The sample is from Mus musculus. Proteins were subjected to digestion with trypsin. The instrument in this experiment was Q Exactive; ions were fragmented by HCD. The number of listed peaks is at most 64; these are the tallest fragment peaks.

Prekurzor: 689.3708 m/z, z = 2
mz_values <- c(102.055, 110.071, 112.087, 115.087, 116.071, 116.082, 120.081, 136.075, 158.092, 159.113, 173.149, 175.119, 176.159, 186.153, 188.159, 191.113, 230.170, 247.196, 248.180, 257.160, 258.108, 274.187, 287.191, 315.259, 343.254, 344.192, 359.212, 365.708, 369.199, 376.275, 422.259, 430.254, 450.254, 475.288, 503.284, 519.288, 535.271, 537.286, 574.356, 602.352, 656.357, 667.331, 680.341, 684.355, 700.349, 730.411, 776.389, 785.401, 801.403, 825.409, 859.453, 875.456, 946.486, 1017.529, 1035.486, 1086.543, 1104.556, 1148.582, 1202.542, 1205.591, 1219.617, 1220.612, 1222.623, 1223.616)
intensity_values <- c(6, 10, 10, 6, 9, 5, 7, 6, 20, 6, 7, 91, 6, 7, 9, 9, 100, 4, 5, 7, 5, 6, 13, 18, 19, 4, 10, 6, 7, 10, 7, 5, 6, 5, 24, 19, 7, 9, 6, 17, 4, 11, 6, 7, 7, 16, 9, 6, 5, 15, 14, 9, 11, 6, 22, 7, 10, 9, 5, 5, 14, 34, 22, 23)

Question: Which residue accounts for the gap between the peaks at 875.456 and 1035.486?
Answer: The gap is 160.030, which matches cysteine (C) with carbamidomethylation, residue mass 160.031.

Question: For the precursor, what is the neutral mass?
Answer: Applying (m/z − 1.00728) × 2 yields 1376.727 Da.

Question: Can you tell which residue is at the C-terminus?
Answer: Arginine (R).

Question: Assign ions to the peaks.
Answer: 175.119 [y1 +R] | 274.187 [y2 +V] | 519.288 [y5 +SAS] | 776.389 [y7 +QE] | 875.456 [y8 +V] | 1035.486 [y9 +C[Carbamidomethyl]] | 343.254 [b1 +[TMT6plex]-L] | 503.284 [b2 +C[Carbamidomethyl]] | 602.352 [b3 +V] | 730.411 [b4 +Q] | 859.453 [b5 +E] | 946.486 [b6 +S] | 1017.529 [b7 +A] | 1104.556 [b8 +S] | 158.092 [y1-NH3] | 257.160 [y2-NH3] | 344.192 [y3-NH3] | 1086.543 [b8-H2O] | 315.259 [a1] | 475.288 [a2] | 574.356 [a3] | 258.108 [int. QE] | 102.055 [Imm-E] | 112.087 [Imm-R-NH3] | 230.170 [intact tag]

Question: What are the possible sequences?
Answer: [TMT6plex]-LC[Carbamidomethyl]VQESASVR
Conf.: firm, 99%
Lower-ranked matches: nothing close